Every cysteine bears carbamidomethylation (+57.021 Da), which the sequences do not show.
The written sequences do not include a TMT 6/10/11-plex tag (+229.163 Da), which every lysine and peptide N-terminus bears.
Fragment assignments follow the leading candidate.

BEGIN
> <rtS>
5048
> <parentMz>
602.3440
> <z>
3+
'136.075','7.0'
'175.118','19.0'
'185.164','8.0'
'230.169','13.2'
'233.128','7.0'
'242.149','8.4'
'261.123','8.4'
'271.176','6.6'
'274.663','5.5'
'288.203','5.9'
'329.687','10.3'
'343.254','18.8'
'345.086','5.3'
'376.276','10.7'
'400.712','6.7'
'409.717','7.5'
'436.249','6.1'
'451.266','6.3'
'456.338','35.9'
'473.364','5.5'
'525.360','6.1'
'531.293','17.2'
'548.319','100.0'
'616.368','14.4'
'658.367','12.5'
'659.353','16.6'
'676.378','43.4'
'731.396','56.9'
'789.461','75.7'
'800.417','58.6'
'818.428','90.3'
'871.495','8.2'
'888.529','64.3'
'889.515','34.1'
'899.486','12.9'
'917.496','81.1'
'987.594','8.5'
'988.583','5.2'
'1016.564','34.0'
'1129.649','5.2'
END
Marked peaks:
548.319: y4
818.428: b5
917.496: b6
789.461: y6
888.529: y7
800.417: b5-H2O
731.396: b4
676.378: y5
456.338: b2
1016.564: b7
175.118: y1
343.254: b1
531.293: y4-NH3
659.353: y5-NH3
616.368: b3
230.169: whole tag
899.486: b6-H2O
987.594: y8
242.149: internal-LQ
261.123: internal-PY
871.495: y7-NH3
136.075: imm Y
233.128: internal-PY-CO
271.176: y2-NH3
451.266: y3
288.203: y2
274.663: y4++
1129.649: b8
Proposed peptide: LLCDSVVLQPYLR (firm)
PTMs: only the fixed ones | Mass error: -1.0 ppm | Share of listed intensity explained: 88% | Protein match: E3 ubiquitin-protein ligase UBR5 (UBR5, O95071) | Protein's organism: Homo sapiens | Precursor neutral mass: 1804.010 Da

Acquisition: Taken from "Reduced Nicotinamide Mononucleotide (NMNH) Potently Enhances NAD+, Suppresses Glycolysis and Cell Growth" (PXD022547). The sample material stems from Homo sapiens. Sample details: material: cultured cells. Enzyme used for proteolysis: trypsin. The mass spectrometer used was Orbitrap Fusion Lumos, with HCD as the fragmentation method.